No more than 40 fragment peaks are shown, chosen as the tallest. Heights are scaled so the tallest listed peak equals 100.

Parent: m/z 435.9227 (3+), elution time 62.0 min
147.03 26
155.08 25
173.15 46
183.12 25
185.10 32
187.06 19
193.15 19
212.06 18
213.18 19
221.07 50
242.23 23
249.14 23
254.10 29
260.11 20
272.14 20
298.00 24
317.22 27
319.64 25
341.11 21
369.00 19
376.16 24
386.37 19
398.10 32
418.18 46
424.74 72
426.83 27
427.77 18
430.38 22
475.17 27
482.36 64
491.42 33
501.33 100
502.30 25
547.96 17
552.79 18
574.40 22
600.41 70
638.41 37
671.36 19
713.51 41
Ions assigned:
| m/z | ion |
|---|---|
| 147.03 | y1 |
| 260.11 | y2 |
| 501.33 | y4 |
| 638.41 | y5 |
| 319.64 | y5^2+ |
| 376.16 | y6^2+ |
| 426.83 | y7^2+ |
| 491.42 | y8^2+ |
| 547.96 | y9^2+ |
| 398.10 | y10^3+ |
| 212.06 | b2 |
| 502.30 | y4 isotope |
Proposed sequence: NPLETIHLQIK, 99%
Modifications: none
Elemental formula: C59H100N16O17
Monoisotopic mass: 1304.7452 Da
Precursor mass error: +0.8 ppm
Bond coverage: 9 of 10
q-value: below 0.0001
From protein: Tetratricopeptide repeat protein (HMPREF0389_01253, D6GT16)
Residues: 262-272
Order not shown by the fragments: L8-Q9

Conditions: Sample origin: Filifactor alocis. Sample details: material: cells; medium: fastidious anaerobe agar; time: 3 days; extract: tryptic digest (PreOmics iST). The digest was prepared with trypsin. The measurements used Orbitrap Fusion as the mass spectrometer and HCD for fragmentation. Fragment tolerance: 0.5 m/z.